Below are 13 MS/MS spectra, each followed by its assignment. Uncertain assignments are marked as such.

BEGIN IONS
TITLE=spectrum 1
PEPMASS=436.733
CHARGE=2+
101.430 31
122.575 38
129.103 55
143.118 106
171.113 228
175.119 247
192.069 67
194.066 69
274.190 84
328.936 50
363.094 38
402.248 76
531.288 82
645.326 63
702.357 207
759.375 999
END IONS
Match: LNDLQNR (confidence 65%)
Neutral mass: 871.451 Da
Peak labels: y6 759.375 | y1 175.119 | y5 645.326

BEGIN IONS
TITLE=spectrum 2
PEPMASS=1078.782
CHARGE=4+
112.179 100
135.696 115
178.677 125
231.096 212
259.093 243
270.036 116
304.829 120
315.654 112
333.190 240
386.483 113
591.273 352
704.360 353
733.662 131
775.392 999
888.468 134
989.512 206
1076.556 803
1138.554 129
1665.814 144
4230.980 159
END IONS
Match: TTDVTGIIHLPEGVEMVMPGDNTEMNVELISTIAIEEGTR (confidence 60%)
Neutral mass: 4311.099 Da
Peak labels: y7 775.392 | y10 1076.556 | y6 704.360 | y5 591.273 | int(EE) 259.093 | y3 333.190 | int(TE) 231.096 | y9 989.512 | y8 888.468

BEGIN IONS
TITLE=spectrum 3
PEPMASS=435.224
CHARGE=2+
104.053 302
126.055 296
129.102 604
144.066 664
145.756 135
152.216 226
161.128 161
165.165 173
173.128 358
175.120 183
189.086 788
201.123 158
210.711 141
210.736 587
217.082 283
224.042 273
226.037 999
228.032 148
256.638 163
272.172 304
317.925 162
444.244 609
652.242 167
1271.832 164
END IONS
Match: none found
Neutral mass: 868.433 Da

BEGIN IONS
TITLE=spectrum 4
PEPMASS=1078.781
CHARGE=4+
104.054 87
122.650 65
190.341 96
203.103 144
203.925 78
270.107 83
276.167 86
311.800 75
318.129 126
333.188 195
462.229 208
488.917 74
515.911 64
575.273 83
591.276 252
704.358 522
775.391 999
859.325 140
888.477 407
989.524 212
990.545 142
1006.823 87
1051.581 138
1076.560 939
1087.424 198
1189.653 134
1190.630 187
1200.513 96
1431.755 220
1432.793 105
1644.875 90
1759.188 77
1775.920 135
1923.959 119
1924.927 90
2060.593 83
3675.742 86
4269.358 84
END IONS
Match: TTDVTGIIHLPEGVEMVMPGDNTEMNVELISTIAIEEGTR (confidence 90%)
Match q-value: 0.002
Protein: Elongation factor Tu (tuf, P33166)
Neutral mass: 4311.095 Da
Peak labels: y7 775.391 | y10 1076.560 | y6 704.358 | y8 888.477 | y5 591.276 | y13 1431.755 | y9 989.524 | y4 462.229 | y3 333.188 | b2 203.103 | b10 1051.581 | y16 1775.920 | y11 1189.653 | b3 318.129 | b18 1923.959 | y15 1644.875 | immonium M 104.054 | y2 276.167 | b6 575.273 | int(PGD) 270.107

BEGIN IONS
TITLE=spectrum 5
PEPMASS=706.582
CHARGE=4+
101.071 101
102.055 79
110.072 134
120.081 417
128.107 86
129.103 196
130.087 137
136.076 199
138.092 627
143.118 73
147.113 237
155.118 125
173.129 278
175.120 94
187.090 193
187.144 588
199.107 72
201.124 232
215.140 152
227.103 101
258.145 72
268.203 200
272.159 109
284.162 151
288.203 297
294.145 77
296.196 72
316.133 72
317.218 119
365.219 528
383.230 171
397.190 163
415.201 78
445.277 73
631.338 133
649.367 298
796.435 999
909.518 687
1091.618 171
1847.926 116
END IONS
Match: RHTSFVSC[+71.0371]EVMPEFNDEIDIDIR (confidence 30%)
Neutral mass: 2822.299 Da
Peak labels: immonium F 120.081 | y2 288.203 | immonium H 110.072 | y5 631.338 | y1 175.120 | immonium E 102.055

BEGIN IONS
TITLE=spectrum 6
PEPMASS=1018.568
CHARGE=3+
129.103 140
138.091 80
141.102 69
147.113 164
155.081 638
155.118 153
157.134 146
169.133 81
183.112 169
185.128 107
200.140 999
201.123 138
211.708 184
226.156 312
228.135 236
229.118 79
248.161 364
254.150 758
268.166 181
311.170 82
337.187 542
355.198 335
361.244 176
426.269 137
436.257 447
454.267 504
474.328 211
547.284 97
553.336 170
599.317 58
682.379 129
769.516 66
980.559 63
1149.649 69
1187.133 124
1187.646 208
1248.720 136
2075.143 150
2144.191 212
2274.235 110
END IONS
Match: no peptide assigned
Neutral mass: 3052.682 Da

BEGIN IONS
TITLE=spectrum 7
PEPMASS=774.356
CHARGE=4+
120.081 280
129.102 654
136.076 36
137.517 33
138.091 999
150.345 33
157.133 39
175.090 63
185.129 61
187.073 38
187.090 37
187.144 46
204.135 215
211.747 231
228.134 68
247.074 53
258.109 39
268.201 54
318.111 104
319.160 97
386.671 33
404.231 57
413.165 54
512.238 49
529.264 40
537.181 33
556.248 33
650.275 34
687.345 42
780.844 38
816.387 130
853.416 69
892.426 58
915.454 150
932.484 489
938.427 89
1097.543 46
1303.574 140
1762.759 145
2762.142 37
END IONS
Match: no peptide assigned
Neutral mass: 3093.395 Da

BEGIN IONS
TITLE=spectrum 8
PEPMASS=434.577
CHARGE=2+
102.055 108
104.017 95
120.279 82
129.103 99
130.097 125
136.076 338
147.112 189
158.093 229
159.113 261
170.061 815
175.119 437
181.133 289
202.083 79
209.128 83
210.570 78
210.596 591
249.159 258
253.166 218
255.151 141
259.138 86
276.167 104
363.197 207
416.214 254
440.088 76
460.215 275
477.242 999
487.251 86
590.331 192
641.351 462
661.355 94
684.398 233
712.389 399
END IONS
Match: no peptide assigned
Neutral mass: 867.139 Da

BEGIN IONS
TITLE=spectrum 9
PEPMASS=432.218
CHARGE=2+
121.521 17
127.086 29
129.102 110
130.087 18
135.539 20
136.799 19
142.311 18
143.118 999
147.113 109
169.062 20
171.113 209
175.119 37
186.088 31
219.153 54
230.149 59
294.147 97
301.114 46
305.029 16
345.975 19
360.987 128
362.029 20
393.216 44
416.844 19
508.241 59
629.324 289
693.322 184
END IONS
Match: AVGQDVM(+15.99)K (confidence 95%)
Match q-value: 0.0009
Protein: Signal recognition particle protein (ffh, P37105)
Neutral mass: 862.421 Da
Peak labels: a2 143.118 | y6-CH4SO 629.324 | b2 171.113 | y6 693.322 | y1-H2O 129.102 | y1 147.113 | y2 294.147 | y2-CH4SO 230.149 | y4 508.241 | int(GQD) 301.114 | y3 393.216 | int(GQ) 186.088 | y1-NH3 130.087

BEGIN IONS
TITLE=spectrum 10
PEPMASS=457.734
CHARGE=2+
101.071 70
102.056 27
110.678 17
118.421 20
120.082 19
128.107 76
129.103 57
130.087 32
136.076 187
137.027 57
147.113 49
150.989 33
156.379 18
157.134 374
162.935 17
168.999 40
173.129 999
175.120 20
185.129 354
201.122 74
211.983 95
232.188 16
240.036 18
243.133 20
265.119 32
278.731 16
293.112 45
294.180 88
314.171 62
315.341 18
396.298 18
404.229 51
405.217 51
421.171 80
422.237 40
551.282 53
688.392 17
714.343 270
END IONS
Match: SIYEQFK (confidence 90%)
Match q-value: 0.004
Protein: Uridine kinase (udk, O32033)
Neutral mass: 913.453 Da
Peak labels: a2 173.129 | y5 714.343 | immonium Y 136.076 | y2 294.180 | int(YEQ) 421.171 | b2 201.122 | immonium Q 101.071 | y1-H2O 129.103 | y4 551.282 | y3-NH3 405.217 | y3-H2O 404.229 | y1 147.113 | int(YE) 293.112 | y3 422.237 | y1-NH3 130.087 | int(YE-CO) 265.119 | immonium E 102.056 | immonium F 120.082

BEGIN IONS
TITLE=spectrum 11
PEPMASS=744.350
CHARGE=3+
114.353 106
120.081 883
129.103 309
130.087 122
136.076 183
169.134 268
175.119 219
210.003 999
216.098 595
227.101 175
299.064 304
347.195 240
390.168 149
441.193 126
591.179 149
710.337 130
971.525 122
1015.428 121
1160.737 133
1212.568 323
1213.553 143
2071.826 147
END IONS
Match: no reliable match
Neutral mass: 2230.028 Da

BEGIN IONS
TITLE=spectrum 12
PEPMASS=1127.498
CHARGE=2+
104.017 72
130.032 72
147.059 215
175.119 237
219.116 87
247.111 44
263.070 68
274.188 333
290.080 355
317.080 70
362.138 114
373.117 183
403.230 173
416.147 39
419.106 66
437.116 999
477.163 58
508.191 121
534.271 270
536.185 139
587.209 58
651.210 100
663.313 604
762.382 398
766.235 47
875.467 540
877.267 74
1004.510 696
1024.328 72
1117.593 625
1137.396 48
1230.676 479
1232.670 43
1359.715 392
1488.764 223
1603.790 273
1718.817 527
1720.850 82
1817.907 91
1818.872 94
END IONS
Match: C[+71.0371]DM[+15.9949]VDDEELLELVEMEVR (confidence 90%)
Protein: Elongation factor Tu (tuf, P33166)
Neutral mass: 2252.981 Da
Peak labels: b3 437.116 | y8 1004.510 | y9 1117.593 | y5 663.313 | y7 875.467 | y14 1718.817 | y10 1230.676 | y6 762.382 | y11 1359.715 | b2 290.080 | y2 274.188 | y13 1603.790 | y4 534.271 | y1 175.119 | y12 1488.764 | a1 147.059 | b3-CH4SO 373.117 | y3 403.230 | b4 536.185 | a4 508.191 | int(DM[+15.9949]V) 362.138 | b5 651.210 | int(M[+15.9949]V-CO) 219.116 | b7-H2O 877.267 | b8 1024.328 | int(DM[+15.9949]) 263.070 | b3-H2O 419.106 | int(DM[+15.9949]VD) 477.163 | b6 766.235 | int(M[+15.9949]V) 247.111

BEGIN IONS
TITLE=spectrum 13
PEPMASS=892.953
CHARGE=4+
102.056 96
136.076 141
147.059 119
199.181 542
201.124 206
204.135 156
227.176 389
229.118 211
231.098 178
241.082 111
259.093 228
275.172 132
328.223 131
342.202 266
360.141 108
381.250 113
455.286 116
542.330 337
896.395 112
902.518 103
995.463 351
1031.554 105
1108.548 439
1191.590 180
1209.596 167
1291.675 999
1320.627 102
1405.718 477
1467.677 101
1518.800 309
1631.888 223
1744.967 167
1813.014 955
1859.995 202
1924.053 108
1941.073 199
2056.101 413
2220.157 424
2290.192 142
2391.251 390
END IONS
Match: DLC[+71.0371]LQHDVLTEEELDIILNPYEMTKPGIAGK (confidence 90%)
Protein: Aspartate ammonia-lyase (ansB, P26899)
Neutral mass: 3567.783 Da
Peak labels: y12 1291.675 | int(II-CO) 199.181 | y13 1405.718 | b9 1108.548 | int(II) 227.176 | b8 995.463 | y6 542.330 | y14 1518.800 | int(LDI) 342.202 | int(EE) 259.093 | y15 1631.888 | b2 229.118 | a2 201.124 | y17 1859.995 | b10-H2O 1191.590 | int(TE) 231.098 | b10 1209.596 | y16 1744.967 | y2 204.135 | immonium Y 136.076 | y3 275.172 | int(LDII) 455.286 | b7 896.395 | int(EE-H2O) 241.082 | int(TEE) 360.141 | y10 1031.554 | y9 902.518 | b11-H2O 1320.627 | b12 1467.677 | immonium E 102.056

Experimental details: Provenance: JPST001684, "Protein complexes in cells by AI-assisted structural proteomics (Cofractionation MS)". The sample is from Bacillus subtilis subsp. subtilis str. 168. The study maps protein–protein interactions in Bacillus subtilis by combining in-cell crosslinking MS, co-fractionation MS and AlphaFold-Multimer structure prediction. In this co-fractionation dataset, lysates of cells crosslinked in vivo with DSSO and of untreated cells (three replicates each) were separated by size exclusion chromatography and fractions analysed by label-free LC-MS/MS to compare co-elution profiles. The proteins underwent trypsin digestion. The instrument in this experiment was Q Exactive.